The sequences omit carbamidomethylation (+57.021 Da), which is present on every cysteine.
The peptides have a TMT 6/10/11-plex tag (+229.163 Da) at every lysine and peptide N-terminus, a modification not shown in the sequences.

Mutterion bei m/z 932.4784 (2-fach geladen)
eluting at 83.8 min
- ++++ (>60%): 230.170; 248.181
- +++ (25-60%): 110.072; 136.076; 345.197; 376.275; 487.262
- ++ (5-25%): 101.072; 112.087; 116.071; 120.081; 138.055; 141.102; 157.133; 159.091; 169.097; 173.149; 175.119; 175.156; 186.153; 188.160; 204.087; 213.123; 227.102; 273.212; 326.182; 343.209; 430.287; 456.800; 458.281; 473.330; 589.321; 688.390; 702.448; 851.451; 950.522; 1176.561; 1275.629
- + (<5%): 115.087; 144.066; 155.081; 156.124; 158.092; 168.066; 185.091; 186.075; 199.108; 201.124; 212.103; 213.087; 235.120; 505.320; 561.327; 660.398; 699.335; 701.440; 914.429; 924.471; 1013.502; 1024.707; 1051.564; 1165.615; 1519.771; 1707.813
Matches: {"DLMVYVTNPDGSPAR": "confident, 99%"}
Modified residues: only the fixed ones
Formula: C78[13C]4H131N20[15N]O26S
Calculated monoisotopic mass: 1862.9399 Da
Explained intensity: 51%
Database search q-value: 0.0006
Species: Bos taurus
Specificity: one end was not made by the enzyme
Order taken from the database: P9-D10, G11-S12, P13-A14
Annotation:
112.087 → R-NH3 immonium
136.076 → Y immonium
158.092 → y1-NH3
175.119 → y1
230.170 → whole tag
326.182 → y3-NH3
343.209 → y3
345.197 → b1
430.287 → a2
458.281 → b2
487.262 → y5
561.327 → a3
589.321 → b3
660.398 → a4
688.390 → b4
699.335 → y7
851.451 → b5
914.429 → y9
950.522 → b6
1013.502 → y10
1051.564 → b7
1165.615 → b8
1176.561 → y11
1275.629 → y12

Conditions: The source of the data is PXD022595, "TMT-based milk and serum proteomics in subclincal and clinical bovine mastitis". The sample was taken from Bos taurus. Sample conditions: material: serum. The digestion used trypsin. The mass spectrometer was Q Exactive.